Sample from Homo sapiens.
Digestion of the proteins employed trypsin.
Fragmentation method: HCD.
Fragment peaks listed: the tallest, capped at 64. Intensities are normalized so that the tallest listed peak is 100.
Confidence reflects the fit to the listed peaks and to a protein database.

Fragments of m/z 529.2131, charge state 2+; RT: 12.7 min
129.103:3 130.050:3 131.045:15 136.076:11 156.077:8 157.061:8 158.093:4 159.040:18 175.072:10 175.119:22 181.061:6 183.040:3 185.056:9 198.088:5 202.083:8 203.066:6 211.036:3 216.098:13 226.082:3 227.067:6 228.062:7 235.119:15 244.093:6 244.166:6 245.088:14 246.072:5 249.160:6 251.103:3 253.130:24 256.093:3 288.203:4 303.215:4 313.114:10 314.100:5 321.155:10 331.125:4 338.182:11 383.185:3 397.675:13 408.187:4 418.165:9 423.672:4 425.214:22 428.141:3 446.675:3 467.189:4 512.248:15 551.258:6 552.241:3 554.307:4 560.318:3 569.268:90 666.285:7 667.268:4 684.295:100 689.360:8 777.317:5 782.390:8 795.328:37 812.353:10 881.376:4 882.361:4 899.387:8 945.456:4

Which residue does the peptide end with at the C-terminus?
R, arginine.

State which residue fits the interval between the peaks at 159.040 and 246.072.
The residue mass of serine (S) is 87.032, which matches the gap of 87.032.

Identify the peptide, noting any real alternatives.
[Carbamyl]-DSQDGSSYR (confidence 0.99)

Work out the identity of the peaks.
131.045 → a1
136.076 → immonium Y
157.061 → internal SS-H2O
158.093 → y1-NH3
159.040 → b1
175.072 → internal SS
175.119 → y1
198.088 → internal SQ-H2O
216.098 → internal SQ
228.062 → b2-H2O
244.093 → internal QD
246.072 → b2
251.103 → internal SY
313.114 → internal SQD-H2O
321.155 → y2-NH3
331.125 → internal SQD
338.182 → y2
397.675 → y7-H2O++
408.187 → y3-NH3
425.214 → y3
512.248 → y4
551.258 → y5-H2O
552.241 → y5-NH3
569.268 → y5
666.285 → y6-H2O
667.268 → y6-NH3
684.295 → y6
795.328 → y7-NH3
812.353 → y7
881.376 → y8-H2O
882.361 → y8-NH3
899.387 → y8

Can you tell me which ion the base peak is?
The peak at m/z 684.295 is y6: the last 6 residues (DGSSYR), charge 1+.

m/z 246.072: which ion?
m/z 246.072 is assigned as b2, that is, the first 2 residues (DS), charge 1+.

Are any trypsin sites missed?
Missed cleavages: none.

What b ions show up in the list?
b1 and b2.